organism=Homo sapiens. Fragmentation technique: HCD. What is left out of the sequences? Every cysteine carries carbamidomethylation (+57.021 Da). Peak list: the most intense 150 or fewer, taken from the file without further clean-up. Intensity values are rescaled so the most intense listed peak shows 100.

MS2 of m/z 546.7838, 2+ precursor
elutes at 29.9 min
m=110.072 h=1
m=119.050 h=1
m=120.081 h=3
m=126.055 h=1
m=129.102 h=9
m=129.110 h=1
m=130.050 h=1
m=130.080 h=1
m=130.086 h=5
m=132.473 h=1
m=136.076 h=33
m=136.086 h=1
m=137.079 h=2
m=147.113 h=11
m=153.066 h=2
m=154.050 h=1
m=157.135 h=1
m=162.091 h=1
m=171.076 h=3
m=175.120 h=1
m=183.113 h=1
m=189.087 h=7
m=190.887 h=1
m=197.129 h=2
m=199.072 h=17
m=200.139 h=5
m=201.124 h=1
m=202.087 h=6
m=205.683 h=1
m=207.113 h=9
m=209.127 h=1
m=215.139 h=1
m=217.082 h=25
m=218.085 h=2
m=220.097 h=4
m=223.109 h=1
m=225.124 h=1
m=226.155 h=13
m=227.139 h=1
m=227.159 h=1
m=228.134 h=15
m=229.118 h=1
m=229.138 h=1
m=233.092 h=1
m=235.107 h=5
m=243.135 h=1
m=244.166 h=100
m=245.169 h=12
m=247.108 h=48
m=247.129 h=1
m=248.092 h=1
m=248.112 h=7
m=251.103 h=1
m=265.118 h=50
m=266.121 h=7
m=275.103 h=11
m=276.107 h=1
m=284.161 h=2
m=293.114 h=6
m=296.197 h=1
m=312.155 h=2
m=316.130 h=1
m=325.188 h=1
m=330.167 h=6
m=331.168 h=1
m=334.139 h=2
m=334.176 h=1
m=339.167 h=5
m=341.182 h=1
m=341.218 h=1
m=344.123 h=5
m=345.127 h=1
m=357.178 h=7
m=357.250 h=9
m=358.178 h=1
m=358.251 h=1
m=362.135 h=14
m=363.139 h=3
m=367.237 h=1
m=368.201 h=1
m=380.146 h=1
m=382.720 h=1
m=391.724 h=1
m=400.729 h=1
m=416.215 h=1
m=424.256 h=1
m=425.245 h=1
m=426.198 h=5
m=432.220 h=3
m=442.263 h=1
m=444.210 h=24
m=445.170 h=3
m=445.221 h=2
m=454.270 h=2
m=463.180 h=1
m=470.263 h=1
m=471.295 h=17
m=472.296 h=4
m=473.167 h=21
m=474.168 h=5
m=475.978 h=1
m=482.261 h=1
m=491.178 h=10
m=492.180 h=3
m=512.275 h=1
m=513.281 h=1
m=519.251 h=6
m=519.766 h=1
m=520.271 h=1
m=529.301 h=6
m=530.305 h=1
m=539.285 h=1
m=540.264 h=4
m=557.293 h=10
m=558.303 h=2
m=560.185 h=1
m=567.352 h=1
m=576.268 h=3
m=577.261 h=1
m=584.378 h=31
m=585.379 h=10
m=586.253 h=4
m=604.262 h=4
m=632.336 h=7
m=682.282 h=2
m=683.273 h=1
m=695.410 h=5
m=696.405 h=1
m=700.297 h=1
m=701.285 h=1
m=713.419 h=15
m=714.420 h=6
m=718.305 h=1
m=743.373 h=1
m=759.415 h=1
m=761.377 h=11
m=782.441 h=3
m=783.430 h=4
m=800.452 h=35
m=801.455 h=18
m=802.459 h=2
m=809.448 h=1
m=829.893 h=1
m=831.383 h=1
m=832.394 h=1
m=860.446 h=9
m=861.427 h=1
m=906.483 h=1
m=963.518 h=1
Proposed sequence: EYSEINIPK - 0.99
Modified residues: none; Chemical formula: C49H77N11O17; Calculated monoisotopic mass: 1091.5499 Da; Precursor error: +2.9 ppm; Intensity explained: 71%; Cleavages seen: 8 of 8; From protein: Sialic acid-binding Ig-like lectin 12 (SIGLEC12, Q96PQ1); Taxon: Homo sapiens; Residues the ladder does not order: none
Identified fragments: y1 +K 147.11, y2 +P 244.17, y3 +I 357.25, y4 +N 471.30, y5 +I 584.38, y6 +E 713.42, y7 +S 800.45, y7^2+ 400.73, y8 +Y 963.52, y8^2+ 482.26, b2 +EY 293.11, b3 +S 380.15, y1-H2O 129.10, y1-NH3 130.09, y2-H2O 226.16, y2-NH3 227.14, y4-NH3 454.27, y5-NH3 567.35, y6-H2O 695.41, y7-H2O 782.44, y7-NH3 783.43, y7-H2O^2+ 391.72, b2-H2O 275.10, b3-H2O 362.14, b4-H2O 491.18, b5-H2O 604.26, b6-H2O 718.31, b7-H2O 831.38, a2 265.12, int. SE-CO 189.09, int. SE-H2O 199.07, int. IN-CO 200.14, int. EI-CO 215.14, int. SE 217.08, int. YS-CO 223.11, int. EI-H2O 225.12, int. IN 228.13, int. YS-H2O 233.09, int. EI 243.14, int. YS 251.10, int. SEI-H2O 312.16, int. NIP 325.19, int. SEI 330.17, int. EIN-H2O 339.17, int. INI 341.22, int. EIN 357.18, int. SEIN 444.21, int. EINI 470.26, imm Y 136.08, imm Y 13C 137.08, int. SE 13C 218.09, y2-H2O 13C 227.16, int. IN 13C 229.14, y2 13C 245.17, a2 13C 266.12, b2-H2O 13C 276.11, int. SEI 13C 331.17, int. EIN 13C 358.18, y3 13C 358.25, b3-H2O 13C 363.14, y4 13C 472.30, b4-H2O 13C 492.18, y5 13C 585.38, y6 13C 714.42, y7 13C 801.46, y7 13C2 802.46, b7-H2O 13C 832.39